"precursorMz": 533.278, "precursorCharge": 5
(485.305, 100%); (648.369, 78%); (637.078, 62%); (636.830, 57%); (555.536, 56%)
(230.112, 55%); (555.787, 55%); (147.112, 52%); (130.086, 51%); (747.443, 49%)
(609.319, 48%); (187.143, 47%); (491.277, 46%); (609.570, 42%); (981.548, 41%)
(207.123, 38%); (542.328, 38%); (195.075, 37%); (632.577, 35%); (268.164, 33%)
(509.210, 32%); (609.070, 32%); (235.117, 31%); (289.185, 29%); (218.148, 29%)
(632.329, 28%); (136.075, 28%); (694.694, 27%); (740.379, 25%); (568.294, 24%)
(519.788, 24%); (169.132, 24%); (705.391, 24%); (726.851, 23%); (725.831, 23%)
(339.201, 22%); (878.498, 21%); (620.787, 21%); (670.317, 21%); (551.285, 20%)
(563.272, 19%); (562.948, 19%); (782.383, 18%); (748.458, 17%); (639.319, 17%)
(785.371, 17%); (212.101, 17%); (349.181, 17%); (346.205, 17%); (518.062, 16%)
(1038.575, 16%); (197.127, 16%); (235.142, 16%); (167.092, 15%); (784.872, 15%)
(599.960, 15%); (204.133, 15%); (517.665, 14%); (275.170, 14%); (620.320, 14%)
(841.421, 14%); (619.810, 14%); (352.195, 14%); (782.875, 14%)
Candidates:
1. TQTIH[+57.0215]STYSHQQVIPHVYPVAAK (prob. 35%)
2. TQTIHSTYSH[+57.0215]QQVIPHVYPVAAK (prob. 35%)
Too few site-determining ions to place the modification firmly.
Observed mass: 2661.354 Da
Annotation (top candidate): 485.305 -> y5, 648.369 -> y6, 230.112 -> b2, 147.112 -> y1, 130.086 -> y1-NH3, 747.443 -> y7, 491.277 -> y9(2+), 981.548 -> y9, 268.164 -> int PVA, 289.185 -> y3, 218.148 -> y2, 136.075 -> Imm-Y, 740.379 -> y19(3+), 339.201 -> int PVAA, 639.319 -> b16(3+), 785.371 -> b13(2+) M+1, 212.101 -> b2-H2O, 784.872 -> b13(2+), 841.421 -> b14(2+)

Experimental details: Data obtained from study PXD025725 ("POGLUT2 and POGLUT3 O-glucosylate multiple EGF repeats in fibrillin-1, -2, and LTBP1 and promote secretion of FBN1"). The sample was taken from Homo sapiens. Conditions of this sample: strain: HEK293T; material: recombinant protein purified from conditioned medium; genotype: wild type; protein: LTBP1. Digestion enzyme: trypsin. Acquisition: HCD on Q Exactive.